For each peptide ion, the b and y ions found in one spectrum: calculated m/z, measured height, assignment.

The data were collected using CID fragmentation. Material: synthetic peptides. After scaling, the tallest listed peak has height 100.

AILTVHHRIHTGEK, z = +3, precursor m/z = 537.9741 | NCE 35
185.128 4 b2
217.616 1 y4++
276.155 1 y2
286.145 1 y5++
298.213 1 b3
318.197 1 b6++
333.177 1 y3
342.687 1 y6++
386.727 1 b7++
399.260 1 b4
420.738 2 y7++
434.225 1 y4
464.777 1 b8++
489.267 5 y8++
498.329 1 b5
521.319 1 b9++
557.797 6 y9++
571.283 1 y5
589.849 1 b10++
607.331 10 y10++
635.388 2 b6
640.373 1 b11++
657.855 19 y11++
668.883 1 b12++
684.367 1 y6
714.397 100 y12++
733.405 10 b13++
770.939 1 y13++
772.446 1 b7
840.469 1 y7
928.548 1 b8
977.528 1 y8
1041.632 1 b9
1114.586 1 y9
1213.655 1 y10

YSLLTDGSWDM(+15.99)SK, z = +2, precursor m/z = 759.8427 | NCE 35
234.145 2 y2
251.103 3 b2
364.187 10 b3
381.180 6 y3
385.163 1 y6++
471.187 1 y8++
477.271 13 b4
496.207 14 y4
521.711 1 y9++
578.253 10 y10++
578.318 10 b5
634.795 23 y11++
678.311 3 y12++
682.286 17 y5
693.345 17 b6
769.319 7 y6
826.340 43 y7
837.399 4 b8
941.367 48 y8
1023.478 4 b9
1042.415 100 y9
1138.505 7 b10
1155.499 31 y10
1268.583 8 y11
1285.541 4 b11
1355.615 2 y12
1372.573 2 b12

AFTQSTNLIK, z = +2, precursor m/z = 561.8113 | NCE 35
219.113 13 b2
260.197 9 y2
294.689 1 y5++
320.160 13 b3
338.205 1 y6++
373.281 6 y3
402.235 2 y7++
448.219 6 b4
452.759 100 y8++
487.324 10 y4
526.293 10 y9++
535.251 20 b5
588.372 17 y5
636.299 3 b6
675.404 54 y6
750.342 4 b7
803.462 31 y7
863.426 11 b8
904.510 67 y8
976.510 33 b9
1051.578 1 y9

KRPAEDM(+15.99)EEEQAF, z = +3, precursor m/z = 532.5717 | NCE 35
166.086 7 y1
237.123 3 y2
285.203 1 b2
291.672 1 b5++
349.185 1 b6++
365.182 1 y3
382.256 1 b3
453.293 1 b4
487.224 1 b8++
494.225 1 y4
551.745 1 b9++
616.267 2 b10++
623.267 1 y5
680.296 23 b11++
697.363 1 b6
715.814 100 b12++
734.306 1 y12++
752.310 1 y6
899.345 1 y7
973.441 1 b8
1014.372 1 y8
1231.526 1 b10
1359.584 1 b11

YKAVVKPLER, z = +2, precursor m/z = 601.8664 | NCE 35
175.119 3 y1
281.173 1 b5++
292.166 24 b2
304.162 1 y2
321.700 2 y5++
345.221 6 b6++
363.203 15 b3
371.235 5 y6++
417.246 2 y3
420.769 1 y7++
450.289 1 b8++
456.287 99 y8++
462.271 22 b4
514.298 56 y4
520.335 27 y9++
561.340 34 b5
642.393 63 y5
689.434 11 b6
741.462 99 y6
786.487 1 b7
840.530 54 y7
899.571 1 b8
911.567 100 y8
1028.614 14 b9
1039.662 1 y9

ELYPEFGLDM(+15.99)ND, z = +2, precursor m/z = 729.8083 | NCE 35
243.134 6 b2
248.088 1 y2
395.123 2 y3
406.197 23 b3
503.250 1 b4
510.150 20 y4
623.234 4 y5
632.293 22 b5
680.256 33 y6
779.361 33 b6
827.324 37 y7
836.383 4 b7
949.467 32 b8
956.367 4 y8
1053.419 100 y9
1064.494 4 b9
1211.529 4 b10
1216.483 1 y10
1325.572 1 b11

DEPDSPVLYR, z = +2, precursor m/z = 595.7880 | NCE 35
175.119 4 y1
245.077 7 b2
324.197 2 y5++
338.182 2 y2
342.130 1 b3
425.227 3 y7++
451.266 4 y3
473.753 100 y8++
538.275 9 y9++
544.189 5 b5
550.335 5 y4
641.241 1 b6
647.388 5 y5
734.420 3 y6
740.310 1 b7
849.446 2 y7
853.394 2 b8
946.499 17 y8
1016.457 4 b9
1075.542 1 y9

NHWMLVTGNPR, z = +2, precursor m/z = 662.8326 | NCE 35
252.109 42 b2
272.172 12 y2
322.180 1 y6++
386.215 9 y3
391.194 1 b6++
438.188 41 b3
443.236 30 y4
444.242 5 y8++
470.229 3 b8++
527.250 2 b9++
537.282 2 y9++
544.284 50 y5
569.229 22 b4
605.811 17 y10++
643.352 42 y6
682.313 20 b5
756.436 47 y7
781.381 24 b6
882.429 12 b7
887.477 80 y8
939.451 9 b8
1053.493 12 b9
1073.556 100 y9
1150.546 1 b10

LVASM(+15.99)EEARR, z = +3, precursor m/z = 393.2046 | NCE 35
175.119 1 y1
201.632 1 y3++
213.160 10 b2
266.154 1 y4++
284.197 1 b3
330.675 1 y5++
331.220 1 y2
371.229 1 b4
402.257 1 y3
404.193 1 y6++
447.709 4 y7++
483.227 100 y8++
502.247 1 b9++
518.264 1 b5
531.300 1 y4
532.761 4 y9++
647.307 1 b6
776.349 1 b7

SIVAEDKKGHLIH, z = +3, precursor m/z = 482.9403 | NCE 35
156.077 3 y1
201.123 5 b2
260.156 1 y4++
269.161 1 y2
288.666 1 y5++
300.192 2 b3
352.714 1 y6++
371.229 1 b4
372.200 1 b7++
382.245 1 y3
416.761 20 y7++
436.248 1 b8++
464.759 6 b9++
519.304 1 y4
533.288 1 b10++
538.796 4 y9++
574.315 21 y10++
576.325 2 y5
589.830 1 b11++
615.298 6 b6
623.849 100 y11++
646.372 10 b12++
680.391 1 y12++
704.420 1 y6
743.393 1 b7
832.515 1 y7
871.488 1 b8
947.542 1 y8
1076.585 1 y9

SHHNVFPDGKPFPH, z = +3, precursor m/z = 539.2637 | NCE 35
156.077 13 y1
225.098 16 b2
249.129 5 y4++
253.130 42 y2
288.138 7 b5++
313.176 5 y5++
341.687 20 y6++
361.672 15 b6++
362.157 9 b3
399.201 11 y7++
400.198 4 y3
410.198 6 b7++
447.727 59 y8++
467.712 11 b8++
476.200 10 b4
496.223 19 b9++
497.251 29 y4
521.261 100 y9++
560.270 11 b10++
575.268 24 b5
625.346 18 y5
627.817 22 y11++
682.331 51 b12++
682.367 51 y6
696.346 75 y12++
722.337 42 b6
730.857 49 b13++
797.394 9 y7
819.390 2 b7
894.447 30 y8
934.417 10 b8
991.438 1 b9
1041.515 2 y9

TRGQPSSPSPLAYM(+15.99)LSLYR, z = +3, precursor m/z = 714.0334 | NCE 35
222.122 1 b4++
226.137 1 y3++
258.156 1 b2
270.648 1 b5++
314.164 1 b6++
315.178 1 b3
326.195 1 y5++
338.182 25 y2
357.680 2 b7++
399.713 3 y6++
406.206 1 b8++
443.236 13 b4
449.723 7 b9++
451.266 35 y3
481.244 10 y7++
498.249 8 b10++
516.763 4 y8++
538.298 41 y4
540.289 4 b5
554.791 17 b11++
573.305 2 y9++
590.309 51 b12++
621.831 100 y10++
627.321 8 b6
651.382 30 y5
665.347 3 y11++
671.841 37 b13++
713.874 1 y12++
745.359 41 b14++
757.390 11 y13++
798.418 23 y6
801.901 63 b15++
811.406 3 b8
845.417 55 b16++
849.432 23 y15++
898.438 33 b9
901.959 50 b17++
913.461 2 y16++
941.972 1 y17++
961.481 49 y7
995.490 2 b10
1032.518 22 y8
1108.575 7 b11
1145.602 4 y9
1179.612 6 b12
1242.655 9 y10
1329.687 2 y11
1342.675 2 b13
1426.740 1 y12
1513.772 1 y13
1600.804 1 y14

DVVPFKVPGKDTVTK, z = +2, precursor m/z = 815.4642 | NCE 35
248.160 2 y2
314.171 2 b3
347.229 1 y3
393.231 1 b7++
411.224 1 b4
423.240 1 y8++
448.277 7 y4
470.269 1 b9++
534.316 1 b10++
536.822 2 y10++
558.292 2 b5
563.304 3 y5
610.356 3 y11++
642.353 2 b12++
658.882 100 y12++
686.387 4 b6
691.398 1 y6
691.888 1 b13++
708.417 20 y13++
742.411 7 b14++
748.420 7 y7
757.951 36 y14++
785.456 32 b7
845.473 61 y8
882.508 1 b8
939.530 1 b9
944.541 23 y9
1067.625 3 b10
1072.636 8 y10
1182.652 5 b11
1219.704 3 y11
1283.699 1 b12
1316.757 19 y12
1382.768 5 b13
1415.826 1 y13
1483.816 3 b14